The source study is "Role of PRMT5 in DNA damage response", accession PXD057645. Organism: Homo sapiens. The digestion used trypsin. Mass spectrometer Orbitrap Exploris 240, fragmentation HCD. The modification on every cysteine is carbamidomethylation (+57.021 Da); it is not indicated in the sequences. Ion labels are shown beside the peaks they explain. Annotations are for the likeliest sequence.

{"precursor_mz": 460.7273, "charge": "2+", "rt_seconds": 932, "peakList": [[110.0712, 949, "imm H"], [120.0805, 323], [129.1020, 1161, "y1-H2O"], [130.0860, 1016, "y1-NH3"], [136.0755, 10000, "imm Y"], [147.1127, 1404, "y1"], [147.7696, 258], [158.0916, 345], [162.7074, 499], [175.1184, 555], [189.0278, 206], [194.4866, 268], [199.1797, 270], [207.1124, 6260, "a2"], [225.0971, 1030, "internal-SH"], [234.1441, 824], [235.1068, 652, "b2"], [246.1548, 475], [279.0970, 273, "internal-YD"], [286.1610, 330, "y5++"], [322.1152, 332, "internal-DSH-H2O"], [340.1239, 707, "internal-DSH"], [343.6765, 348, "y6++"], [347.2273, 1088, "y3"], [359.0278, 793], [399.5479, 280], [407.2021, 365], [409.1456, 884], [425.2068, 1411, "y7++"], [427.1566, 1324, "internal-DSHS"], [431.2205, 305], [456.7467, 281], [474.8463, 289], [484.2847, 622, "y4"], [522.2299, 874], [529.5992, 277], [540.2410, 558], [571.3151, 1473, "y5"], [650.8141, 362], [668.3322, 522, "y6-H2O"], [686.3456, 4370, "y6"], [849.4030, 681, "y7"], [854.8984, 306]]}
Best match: AYDSHSLK (very strong, 99%)
Modifications: none; Chemical formula: C40H61N11O14; Precursor mass error: +0.1 ppm; Protein: ATP-dependent RNA helicase DDX18 (DDX18, Q9NVP1); Residues: 589-596; Residues the ladder does not order: S6-L7